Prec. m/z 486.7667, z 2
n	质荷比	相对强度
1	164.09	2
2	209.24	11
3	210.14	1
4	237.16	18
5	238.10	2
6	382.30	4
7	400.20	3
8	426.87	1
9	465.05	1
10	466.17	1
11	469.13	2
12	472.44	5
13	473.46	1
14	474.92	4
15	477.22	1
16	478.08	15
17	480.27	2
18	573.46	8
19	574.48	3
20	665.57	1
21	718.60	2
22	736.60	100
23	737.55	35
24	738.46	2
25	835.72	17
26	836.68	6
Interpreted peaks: 472.44 is y4; 573.46 is y5; 736.60 is y6; 835.72 is y7; 237.16 is b2; 400.20 is b3; 382.30 is b3-H2O; 209.24 is a2; 478.08 is precursor-H2O²⁺; 473.46 is y4+i; 574.48 is y5+i; 737.55 is y6+i; 836.68 is y7+i
Sequence: HVYTPVTR (prob. 0.99)
Modified residues: none | Formula: C44H69N13O12 | Mass error: -0.0 ppm | Share of listed intensity explained: 91% | Bond coverage: 4 of 7 | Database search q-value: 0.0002 | Observed mass: 971.519 Da | Residues whose order the peaks leave open: P5-R8

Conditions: Organism of origin: Selaginella moellendorffii. Sample details: run type: fraction series; material: green tissue; extract: native protein extract, size exclusion chromatography; fraction: SEC fraction 23. Digestion of the proteins employed trypsin. The measurements were made on Orbitrap Fusion Lumos. Low-resolution MS/MS; allow 0.5 m/z on fragment masses.